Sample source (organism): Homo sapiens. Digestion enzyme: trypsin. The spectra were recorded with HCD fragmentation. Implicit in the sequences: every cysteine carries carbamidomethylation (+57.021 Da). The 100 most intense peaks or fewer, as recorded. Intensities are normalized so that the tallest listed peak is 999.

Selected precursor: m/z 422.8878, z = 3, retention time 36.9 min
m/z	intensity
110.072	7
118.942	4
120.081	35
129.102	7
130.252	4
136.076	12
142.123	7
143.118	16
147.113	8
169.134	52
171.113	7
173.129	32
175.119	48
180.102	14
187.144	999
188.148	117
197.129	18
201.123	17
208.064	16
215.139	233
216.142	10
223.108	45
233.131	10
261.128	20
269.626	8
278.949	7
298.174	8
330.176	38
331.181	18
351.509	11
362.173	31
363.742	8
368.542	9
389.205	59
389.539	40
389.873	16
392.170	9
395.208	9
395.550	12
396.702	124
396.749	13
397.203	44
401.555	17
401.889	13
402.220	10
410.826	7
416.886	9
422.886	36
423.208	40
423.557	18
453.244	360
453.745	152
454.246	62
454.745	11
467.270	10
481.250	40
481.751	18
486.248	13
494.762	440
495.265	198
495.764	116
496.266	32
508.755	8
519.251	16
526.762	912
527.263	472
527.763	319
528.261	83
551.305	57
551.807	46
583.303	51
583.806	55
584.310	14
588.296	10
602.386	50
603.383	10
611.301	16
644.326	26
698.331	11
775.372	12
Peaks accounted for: 187.144: a2; 526.762: y8^2; 527.263: y8^2 13C; 494.762: y8-64^2; 453.244: y7^2; 527.763: y8^2 13C2; 215.139: b2; 495.265: y8-64^2 13C; 453.745: y7^2 13C; 396.702: y6^2; 188.148: a2 13C; 495.764: y8-64^2 13C2; 528.261: y8^2 13C3; 454.246: y7^2 13C2; 389.205: y9^3; 551.305: y9-64^2; 583.806: y9^2 13C; 583.303: y9^2; 175.119: y1; 551.807: y9-64^2 13C; 397.203: y6^2 13C; 389.539: y9^3 13C; 422.886: parent^3; 496.266: y8-64^2 13C3; 362.173: b3; 644.326: y5-17; 261.128: internal LM(+15.99); 197.129: b2-18; 401.555: parent-64^3; 389.873: y9^3 13C2; 584.310: y9^2 13C2; 401.889: parent-64^3 13C; 775.372: y6-17; 454.745: y7^2 13C3; 351.509: y8^3; 402.220: parent-64^3 13C2; 216.142: b2 13C; 233.131: internal LM(+15.99)-28; 392.170: internal M(+15.99)LM; 416.886: parent-18^3; 298.174: b3-64
Ranking:
#1 TLM(+15.99)LMAQMRR: 99%
Modifications: oxidation on M3 | Theoretical neutral mass: 1265.6407 Da | Precursor mass error: +0.7 ppm | Explained intensity: 89% | From protein: Interferon alpha-14 (IFNA14, P01570) | Location: 37-46 | Measured neutral mass: 1265.642 Da